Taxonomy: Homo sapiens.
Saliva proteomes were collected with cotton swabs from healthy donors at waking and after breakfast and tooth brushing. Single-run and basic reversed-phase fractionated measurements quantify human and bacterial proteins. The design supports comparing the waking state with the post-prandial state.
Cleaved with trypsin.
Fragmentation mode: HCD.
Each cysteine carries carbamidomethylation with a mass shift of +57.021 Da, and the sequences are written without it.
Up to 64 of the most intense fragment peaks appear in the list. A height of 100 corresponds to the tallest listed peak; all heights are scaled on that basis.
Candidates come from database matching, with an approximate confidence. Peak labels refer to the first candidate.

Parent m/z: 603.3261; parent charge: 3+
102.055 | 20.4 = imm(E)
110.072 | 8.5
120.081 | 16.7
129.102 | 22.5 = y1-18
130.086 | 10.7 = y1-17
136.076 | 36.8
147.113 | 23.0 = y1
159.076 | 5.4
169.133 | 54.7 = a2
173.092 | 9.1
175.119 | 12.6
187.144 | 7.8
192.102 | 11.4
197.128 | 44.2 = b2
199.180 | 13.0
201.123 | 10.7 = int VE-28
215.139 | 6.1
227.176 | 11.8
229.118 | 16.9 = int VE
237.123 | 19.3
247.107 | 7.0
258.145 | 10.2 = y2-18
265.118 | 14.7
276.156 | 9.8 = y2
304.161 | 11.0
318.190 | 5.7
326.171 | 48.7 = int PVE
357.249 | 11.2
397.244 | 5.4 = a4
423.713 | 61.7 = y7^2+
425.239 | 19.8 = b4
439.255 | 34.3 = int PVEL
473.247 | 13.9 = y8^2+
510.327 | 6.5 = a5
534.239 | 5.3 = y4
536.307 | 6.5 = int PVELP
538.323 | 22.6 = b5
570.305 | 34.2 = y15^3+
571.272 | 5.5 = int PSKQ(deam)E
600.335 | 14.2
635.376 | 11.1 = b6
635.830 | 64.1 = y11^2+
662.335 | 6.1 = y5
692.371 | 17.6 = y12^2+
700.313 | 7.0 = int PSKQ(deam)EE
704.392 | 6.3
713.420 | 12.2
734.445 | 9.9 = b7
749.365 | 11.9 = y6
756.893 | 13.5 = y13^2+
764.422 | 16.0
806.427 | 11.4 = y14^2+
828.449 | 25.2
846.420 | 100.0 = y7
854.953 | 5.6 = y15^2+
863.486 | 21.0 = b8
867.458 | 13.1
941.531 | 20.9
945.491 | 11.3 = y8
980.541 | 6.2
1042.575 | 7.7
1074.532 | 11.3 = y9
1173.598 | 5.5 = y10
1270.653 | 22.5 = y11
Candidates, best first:
#1 VPVELPVEVPSKQ(deam)EEK, probability 99%
Molecular formula: C81H134N18O28 | From protein: Involucrin (IVL, P07476) | Residues: 47-62 | Protein's organism: Homo sapiens | Stretches of unproven order: Q13-E14